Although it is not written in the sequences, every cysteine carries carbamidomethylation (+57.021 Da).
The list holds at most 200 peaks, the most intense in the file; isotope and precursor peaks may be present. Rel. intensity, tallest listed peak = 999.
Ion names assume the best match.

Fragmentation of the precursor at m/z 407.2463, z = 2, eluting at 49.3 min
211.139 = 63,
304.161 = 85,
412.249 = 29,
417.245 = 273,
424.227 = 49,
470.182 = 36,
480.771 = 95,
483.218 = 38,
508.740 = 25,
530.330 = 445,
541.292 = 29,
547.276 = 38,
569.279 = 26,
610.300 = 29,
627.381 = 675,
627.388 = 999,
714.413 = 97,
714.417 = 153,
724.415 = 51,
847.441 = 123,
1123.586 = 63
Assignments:
| m/z | ion |
|---|---|
| 627.381 | y5 |
| 530.330 | y4 |
| 417.245 | y3 |
| 714.413 | y6 |
| 304.161 | y2 |
Sequences that fit:
1) VSPLIER (prob. 0.99)
Modified residues: none
Elemental formula: C36H64N10O11
Bonds covered: 5 of 6
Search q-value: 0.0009
Measured neutral mass: 812.478 Da

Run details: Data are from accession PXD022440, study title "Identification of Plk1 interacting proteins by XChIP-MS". Organism: Xenopus laevis. Sample details: material: chromatin immunoprecipitate from sperm nuclei replicated in egg extract; extract: formaldehyde cross-linked chromatin immunoprecipitation, in-gel tryptic digest. Digested with trypsin. The instrument was TripleTOF 4600.